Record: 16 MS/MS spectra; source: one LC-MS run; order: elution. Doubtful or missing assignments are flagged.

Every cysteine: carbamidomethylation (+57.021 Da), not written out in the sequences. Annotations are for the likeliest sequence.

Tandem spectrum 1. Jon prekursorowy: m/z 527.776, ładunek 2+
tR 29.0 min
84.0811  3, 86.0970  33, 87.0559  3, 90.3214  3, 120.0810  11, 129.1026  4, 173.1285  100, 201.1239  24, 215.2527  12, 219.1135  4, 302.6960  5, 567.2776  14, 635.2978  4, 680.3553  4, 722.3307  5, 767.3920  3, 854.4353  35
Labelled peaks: 567.2776 is y5 | 680.3553 is y6 +I | 767.3920 is y7 +S | 854.4353 is y8 +S | 201.1239 is b2 +SL | 129.1026 is y1-H2O | 173.1285 is a2 | 84.0811 is K-NH3 immonium | 86.0970 is L/I immonium
ID: SLSSISTTMK
Reliability: 90%
Molecular formula: C43H79N11O17S; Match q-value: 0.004; Observed mass: 1053.537 Da; Residues whose order the peaks leave open: S1-L2, S6-K10

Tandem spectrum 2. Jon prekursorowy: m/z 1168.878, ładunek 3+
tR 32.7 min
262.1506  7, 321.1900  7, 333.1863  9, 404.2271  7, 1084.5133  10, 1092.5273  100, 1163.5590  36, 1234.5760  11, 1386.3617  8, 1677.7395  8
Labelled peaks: 262.1506 is y2 +SR | 333.1863 is y3 +A | 404.2271 is y4 +A | 1163.5590 is y13 | 1234.5760 is y14 +A | 1677.7395 is y19 | 1092.5273 is y24²⁺
ID: TDSAGAASSTQSGAGAPPIAQGGSNQAGGGGQGAQFAASR picked at isotope +1
Reliability: 60%
Observed mass: 3503.612 Da (M+1 peak)

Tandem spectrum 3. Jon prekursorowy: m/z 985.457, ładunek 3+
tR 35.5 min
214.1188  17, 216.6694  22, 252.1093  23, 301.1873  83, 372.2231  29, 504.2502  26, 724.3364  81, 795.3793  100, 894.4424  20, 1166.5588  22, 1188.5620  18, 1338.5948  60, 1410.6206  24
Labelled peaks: 504.2502 is y4 | 724.3364 is y6 +GY | 795.3793 is y7 +A | 894.4424 is y8 +V | 1166.5588 is y11 +GNT | 1338.5948 is y13 +GD | 214.1188 is b3 +AAA | 1188.5620 is b13
ID: AAAEPASPASTAYPTSAAGDGNTVAGYNQSR picked at isotope +1
Reliability: 90%
Molecular formula: C123H189N37O48; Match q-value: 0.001; Observed mass: 2953.349 Da (M+1 peak); Residues whose order the peaks leave open: E4-Y13, P14-A18, G19-D20, G21-T23, G26-Y27, N28-R31

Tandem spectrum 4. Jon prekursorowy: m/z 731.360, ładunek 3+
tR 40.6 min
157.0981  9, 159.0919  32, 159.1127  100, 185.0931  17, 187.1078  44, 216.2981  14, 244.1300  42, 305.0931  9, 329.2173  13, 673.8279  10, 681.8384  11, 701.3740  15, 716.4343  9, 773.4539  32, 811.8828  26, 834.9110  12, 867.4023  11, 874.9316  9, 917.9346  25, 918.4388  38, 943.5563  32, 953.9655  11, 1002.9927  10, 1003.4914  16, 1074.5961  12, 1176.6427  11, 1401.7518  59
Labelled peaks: 716.4343 is y7 | 773.4539 is y8 +G | 943.5563 is y10 +GL | 1074.5961 is y11 +M | 1401.7518 is y14 +PET | 701.3740 is y14²⁺ | 917.9346 is y18²⁺ | 1002.9927 is y20²⁺ +GI | 187.1078 is b2 +SV | 244.1300 is b3 +G | 159.1127 is a2 | 157.0981 is int. VG | 305.0931 is int. SGC | 918.4388 is y18²⁺ isotope | 1003.4914 is y20²⁺ isotope
ID: SVGISGCEPETMGLGPIGSSKK picked at isotope +1
Reliability: 90%
Molecular formula: C91H155N25O33S2; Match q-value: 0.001; Observed mass: 2191.058 Da (M+1 peak); Residues whose order the peaks leave open: S1-V2, S5-E8, P9-T11, G13-L14, P16-K22

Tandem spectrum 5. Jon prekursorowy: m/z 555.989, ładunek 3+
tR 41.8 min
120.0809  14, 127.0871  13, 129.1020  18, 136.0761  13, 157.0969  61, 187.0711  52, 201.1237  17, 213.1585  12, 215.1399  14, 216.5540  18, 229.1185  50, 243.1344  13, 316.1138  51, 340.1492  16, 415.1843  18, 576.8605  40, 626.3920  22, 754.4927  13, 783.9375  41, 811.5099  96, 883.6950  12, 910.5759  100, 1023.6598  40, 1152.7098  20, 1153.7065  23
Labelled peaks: 754.4927 is y6 | 811.5099 is y7 +G | 910.5759 is y8 +V | 1023.6598 is y9 +I | 1152.7098 is y10 +E | 576.8605 is y10²⁺ | 626.3920 is y11²⁺ +V | 783.9375 is y14²⁺ +GEE | 157.0969 is b2 +VG | 415.1843 is b4 +EE | 129.1020 is a2 | 187.0711 is int. GE | 201.1237 is int. EV-CO | 213.1585 is int. IV | 215.1399 is int. EI-CO | 229.1185 is int. EV | 243.1344 is int. EI | 316.1138 is int. GEE | 1153.7065 is y10 isotope
ID: VGEEVEIVGIR(me)PVQK
Reliability: 80%
Observed mass: 1664.945 Da

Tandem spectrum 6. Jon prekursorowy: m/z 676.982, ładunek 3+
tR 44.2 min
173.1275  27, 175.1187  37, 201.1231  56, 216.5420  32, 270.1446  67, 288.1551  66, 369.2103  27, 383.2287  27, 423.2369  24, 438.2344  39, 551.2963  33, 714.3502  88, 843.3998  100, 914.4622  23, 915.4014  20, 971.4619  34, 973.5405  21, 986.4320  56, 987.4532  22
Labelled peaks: 175.1187 is y1 +R | 423.2369 is y3 +FT | 551.2963 is y4 +Q | 714.3502 is y5 +Y | 843.3998 is y6 +E | 971.4619 is y7 +Q | 915.4014 is b8 | 986.4320 is b9 +A
ID: LMGHFAEEAAQEYQFTR picked at isotope +1
Reliability: 99%
Molecular formula: C90H130N24O28S; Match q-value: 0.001; Observed mass: 2027.924 Da (M+1 peak); Residues whose order the peaks leave open: L1-E8, F15-T16

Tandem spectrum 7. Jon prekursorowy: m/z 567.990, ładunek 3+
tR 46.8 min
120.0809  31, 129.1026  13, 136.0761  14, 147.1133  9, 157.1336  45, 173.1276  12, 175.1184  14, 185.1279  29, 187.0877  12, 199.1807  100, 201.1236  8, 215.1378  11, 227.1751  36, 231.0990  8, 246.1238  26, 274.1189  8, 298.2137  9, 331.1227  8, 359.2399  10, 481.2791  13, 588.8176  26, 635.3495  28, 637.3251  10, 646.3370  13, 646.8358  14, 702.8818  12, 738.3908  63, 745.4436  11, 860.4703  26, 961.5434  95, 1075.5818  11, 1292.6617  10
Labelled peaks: 175.1184 is y1 +R | 359.2399 is y3 +LA | 635.3495 is y5 +FE | 961.5434 is y8 +PSK(me) | 481.2791 is y8²⁺ | 1075.5818 is y9 +N | 588.8176 is y10²⁺ +T | 646.3370 is y11²⁺ +D | 702.8818 is y12²⁺ +I | 738.3908 is y13²⁺ +A | 227.1751 is b2 +II | 298.2137 is b3 +A | 637.3251 is y11-H2O²⁺ | 199.1807 is a2 | 157.1336 is int. IA-CO | 185.1279 is int. IA | 331.1227 is int. DTN | 120.0809 is F immonium | 646.8358 is y11²⁺ isotope
ID: IIAIDTNPSK(me)FELAR
Reliability: 85%
Molecular formula: C77H128N20O23; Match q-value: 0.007; Observed mass: 1700.948 Da; Residues whose order the peaks leave open: P8-K10, F11-E12, L13-A14

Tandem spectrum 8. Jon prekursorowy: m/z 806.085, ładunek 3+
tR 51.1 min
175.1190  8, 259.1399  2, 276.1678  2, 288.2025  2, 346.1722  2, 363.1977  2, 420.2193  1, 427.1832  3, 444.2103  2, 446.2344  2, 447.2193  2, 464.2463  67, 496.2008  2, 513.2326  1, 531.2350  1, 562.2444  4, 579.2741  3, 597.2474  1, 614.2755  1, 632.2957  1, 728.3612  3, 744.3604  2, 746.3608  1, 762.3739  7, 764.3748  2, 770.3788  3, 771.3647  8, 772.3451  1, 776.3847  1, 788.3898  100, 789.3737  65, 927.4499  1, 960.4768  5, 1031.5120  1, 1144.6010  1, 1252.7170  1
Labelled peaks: 175.1190 is y1 +R | 288.2025 is y2 +I | 960.4768 is y9 | 1031.5120 is y10 +A | 1144.6010 is y11 +L | 927.4499 is b10
ID: VTQGSAPATNPFVLAPNTSGTDIR picked at isotope +2
Reliability: 90%
Molecular formula: C104H168N30O36; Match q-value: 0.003; Observed mass: 2415.233 Da (M+2 peak); Residues whose order the peaks leave open: V1-N10, P11-V13, P16-D22

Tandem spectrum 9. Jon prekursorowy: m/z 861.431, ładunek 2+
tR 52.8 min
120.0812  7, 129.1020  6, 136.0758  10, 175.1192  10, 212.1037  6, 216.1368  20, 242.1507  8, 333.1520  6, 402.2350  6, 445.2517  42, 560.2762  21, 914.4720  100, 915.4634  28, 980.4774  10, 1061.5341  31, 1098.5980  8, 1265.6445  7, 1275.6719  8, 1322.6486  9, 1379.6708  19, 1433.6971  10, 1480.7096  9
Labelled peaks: 175.1192 is y1 +R | 445.2517 is y4 +GNV | 560.2762 is y5 +N(deam) | 914.4720 is y9 | 1061.5341 is y10 +F | 1265.6445 is y12 +GF | 1322.6486 is y13 +G | 1379.6708 is y14 +G | 1480.7096 is y15 +T | 242.1507 is b3 +AAV | 120.0812 is F immonium
ID: AAVTGGGFFPSGLN(deam)GNVR
Reliability: 98%
Molecular formula: C76H116N22O24; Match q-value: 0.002; Observed mass: 1720.847 Da; Residues whose order the peaks leave open: A1-V3, G7-F8, P10-L13, G15-V17

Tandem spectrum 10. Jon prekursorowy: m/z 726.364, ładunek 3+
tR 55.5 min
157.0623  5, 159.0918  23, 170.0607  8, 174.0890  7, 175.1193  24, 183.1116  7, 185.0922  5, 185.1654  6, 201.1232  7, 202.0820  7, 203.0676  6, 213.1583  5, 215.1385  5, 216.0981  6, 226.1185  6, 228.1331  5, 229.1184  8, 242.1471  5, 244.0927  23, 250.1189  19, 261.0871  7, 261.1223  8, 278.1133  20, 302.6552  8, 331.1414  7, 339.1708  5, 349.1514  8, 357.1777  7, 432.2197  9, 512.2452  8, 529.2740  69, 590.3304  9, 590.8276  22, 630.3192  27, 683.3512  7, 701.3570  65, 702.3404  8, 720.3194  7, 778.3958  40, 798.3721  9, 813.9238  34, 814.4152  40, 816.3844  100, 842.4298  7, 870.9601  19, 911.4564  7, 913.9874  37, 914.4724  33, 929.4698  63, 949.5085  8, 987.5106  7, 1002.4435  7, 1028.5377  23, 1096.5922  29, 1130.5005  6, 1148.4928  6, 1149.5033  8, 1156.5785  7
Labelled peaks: 175.1193 is y1 +R | 590.3304 is y10²⁺ | 778.3958 is y14²⁺ | 813.9238 is y15²⁺ +A | 913.9874 is y17²⁺ +SL | 987.5106 is y18²⁺ +F | 202.0820 is b2 +NS | 349.1514 is b3 +F | 331.1414 is b3-H2O | 174.0890 is a2 | 590.8276 is y10²⁺ isotope
ID: NSFSLAGGFDYAATDRLTLR picked at isotope +2
Reliability: 90%
Molecular formula: C96H147N27O31; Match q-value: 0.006; Observed mass: 2176.070 Da (M+2 peak); Residues whose order the peaks leave open: N1-S2, S4-L5, G7-D10, Y11-L19

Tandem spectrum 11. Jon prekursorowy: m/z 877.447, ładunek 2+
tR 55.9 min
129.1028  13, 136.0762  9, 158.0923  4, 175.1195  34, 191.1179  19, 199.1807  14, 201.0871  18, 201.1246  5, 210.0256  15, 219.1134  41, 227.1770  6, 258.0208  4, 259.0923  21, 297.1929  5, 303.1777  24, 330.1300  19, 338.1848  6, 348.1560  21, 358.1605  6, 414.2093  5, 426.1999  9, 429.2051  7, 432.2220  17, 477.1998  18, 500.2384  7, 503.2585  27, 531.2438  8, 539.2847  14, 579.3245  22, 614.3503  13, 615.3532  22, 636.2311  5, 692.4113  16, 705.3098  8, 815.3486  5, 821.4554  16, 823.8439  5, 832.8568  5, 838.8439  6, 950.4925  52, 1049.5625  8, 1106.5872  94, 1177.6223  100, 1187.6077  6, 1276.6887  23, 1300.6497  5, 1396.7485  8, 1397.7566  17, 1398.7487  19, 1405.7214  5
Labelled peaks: 175.1195 is y1 +R | 338.1848 is y2 +Y | 579.3245 is y5 +GAI | 692.4113 is y6 +I | 821.4554 is y7 +E | 950.4925 is y8 +E | 1049.5625 is y9 +V | 1106.5872 is y10 +G | 1177.6223 is y11 +A | 1276.6887 is y12 +V | 1405.7214 is y13 +E | 219.1134 is b2 +FA | 348.1560 is b3 +E | 477.1998 is b4 +E | 158.0923 is y1-NH3 | 191.1179 is a2 | 201.0871 is int. AE | 259.0923 is int. EE | 330.1300 is int. AEE | 358.1605 is int. EEV | 136.0762 is Y immonium
ID: FAEEVAGVEEIGAIYR picked at isotope +1
Reliability: 99%
Molecular formula: C79H121N19O26; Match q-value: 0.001; Observed mass: 1752.879 Da (M+1 peak); Residues whose order the peaks leave open: F1-A2, G12-I14

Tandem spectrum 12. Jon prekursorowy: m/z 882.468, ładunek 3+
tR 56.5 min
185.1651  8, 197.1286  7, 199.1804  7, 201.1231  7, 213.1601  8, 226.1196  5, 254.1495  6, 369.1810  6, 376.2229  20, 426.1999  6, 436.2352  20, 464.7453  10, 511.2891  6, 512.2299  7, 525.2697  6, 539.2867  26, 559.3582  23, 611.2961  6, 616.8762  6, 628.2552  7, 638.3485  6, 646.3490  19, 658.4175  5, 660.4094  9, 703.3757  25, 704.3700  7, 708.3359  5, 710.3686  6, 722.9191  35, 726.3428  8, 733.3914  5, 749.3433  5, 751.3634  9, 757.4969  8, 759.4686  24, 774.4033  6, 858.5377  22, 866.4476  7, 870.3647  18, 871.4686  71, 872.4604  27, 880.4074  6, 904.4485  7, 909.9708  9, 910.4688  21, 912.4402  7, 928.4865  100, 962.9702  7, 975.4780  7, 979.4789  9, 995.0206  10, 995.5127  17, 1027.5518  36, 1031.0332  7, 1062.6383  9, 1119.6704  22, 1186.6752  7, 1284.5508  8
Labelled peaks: 646.3490 is y6 | 703.3757 is y7 +G | 774.4033 is y8 +A | 871.4686 is y9 +P | 436.2352 is y9²⁺ | 928.4865 is y10 +G | 464.7453 is y10²⁺ | 1027.5518 is y11 +V | 213.1601 is b2 +VI | 376.2229 is b3 +Y | 539.2867 is b4 +Y | 638.3485 is b5 +V | 910.4688 is y10-H2O | 185.1651 is a2 | 511.2891 is a4 | 197.1286 is int. PV | 226.1196 is int. GPA | 254.1495 is int. VGP | 426.1999 is int. YYV | 525.2697 is int. PAGPTT
ID: VIYYVGPVDPVGEEVVGPAGPTTATR picked at isotope +2
Reliability: 90%
Molecular formula: C120H187N29O38; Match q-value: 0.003; Observed mass: 2644.382 Da (M+2 peak); Residues whose order the peaks leave open: V1-I2, G6-V15, P21-R26

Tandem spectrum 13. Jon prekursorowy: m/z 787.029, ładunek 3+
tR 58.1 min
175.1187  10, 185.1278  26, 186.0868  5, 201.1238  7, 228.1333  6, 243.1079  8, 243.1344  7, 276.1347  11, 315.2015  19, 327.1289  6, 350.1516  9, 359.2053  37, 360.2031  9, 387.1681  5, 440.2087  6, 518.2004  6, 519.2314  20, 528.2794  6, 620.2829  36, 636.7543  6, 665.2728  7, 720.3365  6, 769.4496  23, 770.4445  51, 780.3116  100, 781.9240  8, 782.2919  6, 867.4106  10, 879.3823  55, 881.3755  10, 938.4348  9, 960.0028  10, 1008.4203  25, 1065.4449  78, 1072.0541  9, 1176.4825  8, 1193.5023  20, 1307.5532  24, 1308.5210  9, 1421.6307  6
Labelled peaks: 175.1187 is y1 +R | 359.2053 is y3 +PS | 519.2314 is y4 +C | 620.2829 is y5 +T | 780.3116 is y6 +C | 879.3823 is y7 +V | 1008.4203 is y8 +E | 1065.4449 is y9 +G | 1193.5023 is y10 +Q | 1307.5532 is y11 +N | 185.1278 is b2 +AI | 720.3365 is b7 | 867.4106 is b8 +F | 938.4348 is b9 +A | 1176.4825 is y10-NH3 | 186.0868 is int. QG | 228.1333 is int. LN | 243.1079 is int. NQ | 243.1344 is int. IE | 276.1347 is int. GFA | 350.1516 is int. FAM
ID: AIEGFAMFALNQGEVCTCPSR picked at isotope +1
Reliability: 99%
Molecular formula: C100H156N28O32S3; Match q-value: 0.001; Observed mass: 2358.065 Da (M+1 peak); Residues whose order the peaks leave open: A1-I2, E3-M7, P19-S20

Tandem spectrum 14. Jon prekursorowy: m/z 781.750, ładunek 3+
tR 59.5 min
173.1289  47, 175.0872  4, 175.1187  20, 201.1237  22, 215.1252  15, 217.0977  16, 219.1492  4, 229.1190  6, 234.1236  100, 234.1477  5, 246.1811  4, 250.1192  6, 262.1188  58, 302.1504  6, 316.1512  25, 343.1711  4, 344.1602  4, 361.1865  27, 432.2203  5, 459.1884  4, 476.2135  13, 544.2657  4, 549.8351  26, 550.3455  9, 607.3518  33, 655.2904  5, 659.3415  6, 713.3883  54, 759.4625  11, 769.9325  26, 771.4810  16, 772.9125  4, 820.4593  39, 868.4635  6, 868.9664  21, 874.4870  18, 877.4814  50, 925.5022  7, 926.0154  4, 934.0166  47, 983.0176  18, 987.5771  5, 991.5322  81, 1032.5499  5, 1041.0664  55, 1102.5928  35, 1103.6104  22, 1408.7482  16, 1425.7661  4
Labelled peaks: 175.1187 is y1 +R | 771.4810 is y6 | 549.8351 is y9²⁺ +IVD | 607.3518 is y10²⁺ +D | 1425.7661 is y12 +PD | 713.3883 is y12²⁺ | 769.9325 is y13²⁺ +I | 820.4593 is y14²⁺ +T | 877.4814 is y15²⁺ +N | 934.0166 is y16²⁺ +L | 991.5322 is y17²⁺ +D | 1041.0664 is y18²⁺ +V | 262.1188 is b2 +NF | 361.1865 is b3 +V | 476.2135 is b4 +D | 1408.7482 is y12-NH3 | 868.4635 is y15-H2O²⁺ | 868.9664 is y15-NH3²⁺ | 925.5022 is y16-NH3²⁺ | 983.0176 is y17-NH3²⁺ | 1032.5499 is y18-NH3²⁺ | 344.1602 is b3-NH3 | 459.1884 is b4-NH3 | 234.1236 is a2 | 201.1237 is int. DL-CO | 229.1190 is int. DL | 655.2904 is int. PDDIVD
ID: NFVDLNTIPDDIVDRVEVLR picked at isotope +1
Reliability: 99%
Molecular formula: C103H168N28O34; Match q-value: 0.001; Observed mass: 2342.228 Da (M+1 peak); Residues whose order the peaks leave open: N1-F2, P9-D10, I12-D14, R15-L19

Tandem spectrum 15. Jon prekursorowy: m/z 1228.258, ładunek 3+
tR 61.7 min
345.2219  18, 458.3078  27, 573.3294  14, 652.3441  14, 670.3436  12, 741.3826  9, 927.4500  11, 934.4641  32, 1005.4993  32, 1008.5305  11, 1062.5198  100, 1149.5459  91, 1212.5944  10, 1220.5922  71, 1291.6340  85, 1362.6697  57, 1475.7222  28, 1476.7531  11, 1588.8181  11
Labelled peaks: 345.2219 is y3 +AVR | 458.3078 is y4 +L | 573.3294 is y5 +D | 934.4641 is y8 +EMT | 1005.4993 is y9 +A | 1062.5198 is y10 +G | 1149.5459 is y11 +S | 1220.5922 is y12 +A | 1291.6340 is y13 +A | 1362.6697 is y14 +A | 1475.7222 is y15 +L | 670.3436 is b7 | 741.3826 is b8 +A | 927.4500 is b9 +W | 1212.5944 is b12 +VN(deam)A | 652.3441 is b7-H2O | 1008.5305 is b10-H2O
ID: SVGAQQVAWVN(deam)ATYITDDTDALAAASGAEMTDLAVR
Reliability: 80%
Other contenders: SVGAQQVAWVNATYITDDTDALAAASGAEMTDLAVR picked at isotope +1 10%
Either deamidation, or the instrument picked a heavier isotope.
Observed mass: 3681.752 Da

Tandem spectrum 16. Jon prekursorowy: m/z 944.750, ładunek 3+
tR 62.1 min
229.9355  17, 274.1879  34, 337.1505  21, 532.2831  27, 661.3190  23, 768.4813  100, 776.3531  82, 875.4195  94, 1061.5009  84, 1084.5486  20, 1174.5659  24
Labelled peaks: 532.2831 is y5 | 661.3190 is y6 +E | 776.3531 is y7 +D | 875.4195 is y8 +V | 1061.5009 is y9 +W
ID: DVYASEGDTFWGAEELWVDEGAQTR picked at isotope +1
Reliability: 90%
Molecular formula: C125H175N31O45; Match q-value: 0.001; Observed mass: 2831.228 Da (M+1 peak); Residues whose order the peaks leave open: D1-L16, G21-R25

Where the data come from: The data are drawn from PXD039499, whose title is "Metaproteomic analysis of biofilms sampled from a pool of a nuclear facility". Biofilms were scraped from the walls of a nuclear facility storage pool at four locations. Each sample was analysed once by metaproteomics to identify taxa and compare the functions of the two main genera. Sample details: organism: biofilm bacterial community (Sphingomonas, Caulobacter, Acidovorax); material: biofilm scraped from pool wall; setting: storage pool for radioactive materials in a nuclear facility. Proteins were proteolysed with trypsin. Acquired on Q Exactive HF.